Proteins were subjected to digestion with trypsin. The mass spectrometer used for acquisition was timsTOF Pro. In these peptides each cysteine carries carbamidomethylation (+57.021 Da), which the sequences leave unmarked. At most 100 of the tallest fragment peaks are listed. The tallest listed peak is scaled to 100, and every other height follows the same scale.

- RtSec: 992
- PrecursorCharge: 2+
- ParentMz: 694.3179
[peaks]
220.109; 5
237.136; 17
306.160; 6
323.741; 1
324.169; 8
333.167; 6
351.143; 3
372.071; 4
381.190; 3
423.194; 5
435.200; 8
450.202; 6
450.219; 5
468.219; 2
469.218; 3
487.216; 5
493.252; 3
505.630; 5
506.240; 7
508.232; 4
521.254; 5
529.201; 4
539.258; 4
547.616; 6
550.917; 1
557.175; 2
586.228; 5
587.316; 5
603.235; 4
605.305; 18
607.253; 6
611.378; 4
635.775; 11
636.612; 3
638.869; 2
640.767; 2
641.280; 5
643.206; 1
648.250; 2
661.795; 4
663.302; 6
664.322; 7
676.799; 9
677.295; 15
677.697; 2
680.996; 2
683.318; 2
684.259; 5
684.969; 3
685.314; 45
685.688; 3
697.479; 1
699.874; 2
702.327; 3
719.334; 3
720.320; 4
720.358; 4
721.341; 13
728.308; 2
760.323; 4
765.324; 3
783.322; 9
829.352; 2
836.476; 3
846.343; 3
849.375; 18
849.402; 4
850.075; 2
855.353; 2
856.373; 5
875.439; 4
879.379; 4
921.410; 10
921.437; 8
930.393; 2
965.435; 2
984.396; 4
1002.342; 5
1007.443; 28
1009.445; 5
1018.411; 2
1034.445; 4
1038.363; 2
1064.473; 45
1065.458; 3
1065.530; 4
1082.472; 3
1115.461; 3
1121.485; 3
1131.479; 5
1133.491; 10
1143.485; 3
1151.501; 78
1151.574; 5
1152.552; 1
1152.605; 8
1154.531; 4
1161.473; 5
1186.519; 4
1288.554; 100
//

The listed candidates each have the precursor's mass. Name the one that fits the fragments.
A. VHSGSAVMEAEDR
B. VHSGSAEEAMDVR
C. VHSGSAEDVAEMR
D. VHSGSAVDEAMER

VHSGSAEDVAEMR, candidate C. Count the b and y ions that match: 11 for A, 11 for B, 17 for C and 13 for D.

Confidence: confident
Fragment annotation:
y2	306.160
y3	435.200
y4	506.240
y5	605.305
y7	849.375
y9	1007.443
y10	1064.473
y11	1151.501
y12	1288.554
b2	237.136
b3	324.169
b4	381.190
b5	468.219
b6	539.258
b8	783.322
b11	1082.472
b12++	607.253
y6-H2O	702.327
y11-H2O	1133.491
y12-H2O++	635.775
b5-H2O	450.202
b6-H2O	521.254
b8-H2O	765.324
p-H2O++	685.314